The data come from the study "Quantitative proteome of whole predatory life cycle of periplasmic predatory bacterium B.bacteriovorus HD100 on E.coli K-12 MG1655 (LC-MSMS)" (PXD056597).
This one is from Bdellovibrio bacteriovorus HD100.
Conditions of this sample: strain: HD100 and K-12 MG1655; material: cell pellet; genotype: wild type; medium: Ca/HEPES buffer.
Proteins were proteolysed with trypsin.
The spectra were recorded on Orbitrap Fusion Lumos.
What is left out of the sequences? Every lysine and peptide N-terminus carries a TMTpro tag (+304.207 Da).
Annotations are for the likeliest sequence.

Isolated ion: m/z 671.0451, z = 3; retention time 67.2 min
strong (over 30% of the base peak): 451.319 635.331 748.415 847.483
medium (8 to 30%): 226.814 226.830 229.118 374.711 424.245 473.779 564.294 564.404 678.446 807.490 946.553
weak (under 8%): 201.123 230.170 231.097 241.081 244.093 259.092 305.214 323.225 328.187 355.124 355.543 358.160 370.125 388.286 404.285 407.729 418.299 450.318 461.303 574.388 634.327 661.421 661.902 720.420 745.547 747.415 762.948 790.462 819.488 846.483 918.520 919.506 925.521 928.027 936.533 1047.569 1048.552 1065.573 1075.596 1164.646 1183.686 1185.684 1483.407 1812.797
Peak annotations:
int. VE-CO 201.123
int. VE 229.118
int. EE-CO 231.097
int. EE-H2O 241.081
int. EN 244.093
int. EE 259.092
cleaved tag 305.214
int. VVE 328.187
int. VEE 358.160
y1 451.319
b3 564.294
y2 564.404
b4 635.331
y3-NH3 661.421
y3 678.446
a5 720.420
b5 748.415
y4-NH3 790.462
y4 807.490
a6 819.488
b6 847.483
y5-H2O 918.520
y5-NH3 919.506
y5 936.533
b7 946.553
y6-H2O 1047.569
y6-NH3 1048.552
y6 1065.573
b8 1075.596
y7 1164.646
Interpretation: SGDALVVEEENLK
Conf.: 99%
Modified residues: only the fixed ones; Elemental formula: C75[13C]14H149N17[15N]4O30; Monoisotopic mass: 2010.1130 Da; Intensity explained: 75%; Bonds covered: 10 of 12; Observed mass: 2010.113 Da; Order taken from the database: S1-D3